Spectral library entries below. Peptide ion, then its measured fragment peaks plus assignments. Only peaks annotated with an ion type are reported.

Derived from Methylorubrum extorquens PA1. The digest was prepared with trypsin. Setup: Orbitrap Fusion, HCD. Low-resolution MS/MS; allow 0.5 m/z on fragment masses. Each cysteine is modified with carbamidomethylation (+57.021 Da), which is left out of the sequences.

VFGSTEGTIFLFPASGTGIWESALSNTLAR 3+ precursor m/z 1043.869
120.19: 123 Imm-F
159.11: 188 Imm-W
175.08: 243 y(1)
219.14: 85 a(2)
246.07: 495 y(2)
359.15: 174 y(3)
460.19: 166 y(4)
574.39: 444 y(5)
575.38: 161 y(5) isotope
624.47: 105 y(11)++
644.39: 122 y(6)-NH3
661.38: 999 y(6)
662.40: 418 y(6) isotope
761.41: 87 b(8)-H2O
774.51: 499 y(7)
775.47: 248 y(7) isotope
845.52: 338 y(8)
846.51: 156 y(8) isotope
874.53: 170 b(9)-H2O
892.40: 90 b(9)
907.11: 116 y(18)-H2O++
916.19: 707 y(18)++
932.53: 723 y(9)
933.56: 350 y(9) isotope
989.89: 265 y(19)++
1021.57: 94 b(10)-H2O
1039.51: 113 b(10)
1040.68: 84 b(10) isotope
1061.66: 393 y(10)
1062.59: 246 y(10) isotope
1152.64: 90 b(11)
1247.68: 445 y(11)
1248.76: 236 y(11) isotope
1360.85: 78 y(12)
Reliability: confident

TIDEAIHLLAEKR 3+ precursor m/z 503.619
110.27: 38 Imm-H
175.17: 133 y(1)
187.11: 812 a(2)
215.16: 127 b(2)
303.27: 128 y(2)
433.79: 282 y(7)++
490.35: 42 y(8)++
525.93: 143 y(9)++
590.32: 121 y(10)++
616.46: 110 y(5)
648.04: 999 y(11)++
729.59: 193 y(6)
730.58: 50 y(6) isotope
866.59: 210 y(7)
867.57: 71 y(7) isotope
979.57: 36 y(8)
Reliability: confident

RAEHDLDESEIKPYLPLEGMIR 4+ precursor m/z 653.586
129.21: 777 a(1)
157.17: 465 y(1)-H2O
175.15: 296 y(1)
211.19: 234 b(2)-NH3
305.19: 505 b(5)++
361.84: 263 b(6)++
419.38: 751 y(3)
476.33: 453 y(4)
483.89: 479 b(8)++
527.44: 381 b(9)++
591.95: 749 b(10)++
605.35: 670 y(5)
606.42: 230 y(5) isotope
609.38: 244 b(5)
648.31: 343 b(11)++
718.46: 338 y(6)
815.56: 999 y(7)
816.56: 414 y(7) isotope
837.28: 372 b(7)
842.66: 244 b(14)++
899.20: 465 b(15)++
945.75: 228 y(16)++
1002.39: 220 y(17)++
1188.66: 247 y(10)
Reliability: confident

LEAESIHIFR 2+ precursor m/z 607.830
175.12: 191 y(1)
215.16: 715 a(2)
243.16: 667 b(2)
314.08: 221 b(3)
322.21: 250 y(2)
435.32: 296 y(3)
486.73: 681 y(8)++
542.34: 442 y(9)-H2O++
551.47: 334 y(9)++
572.38: 638 y(4)
685.50: 181 y(5)
772.62: 384 y(6)
901.60: 365 y(7)
972.57: 999 y(8)
973.53: 349 y(8) isotope
1101.63: 153 y(9)
Reliability: confident

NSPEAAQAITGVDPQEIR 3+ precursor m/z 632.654
174.04: 173 a(2)
202.03: 144 b(2)
288.21: 284 y(2)
379.34: 109 y(6)++
499.15: 135 b(5)
553.25: 110 b(6)-NH3
570.47: 114 b(12)++ or b(6)
625.35: 75 y(5)-NH3
626.84: 77 precursor-H2O+++
642.38: 999 y(5)
643.47: 129 y(5) isotope
681.40: 105 b(7)-NH3
698.14: 81 b(7)
757.44: 335 y(6)
769.46: 263 b(8)
848.38: 108 y(16)++
913.63: 375 y(8)
914.46: 85 y(8) isotope
1014.56: 279 y(9)
Reliability: confident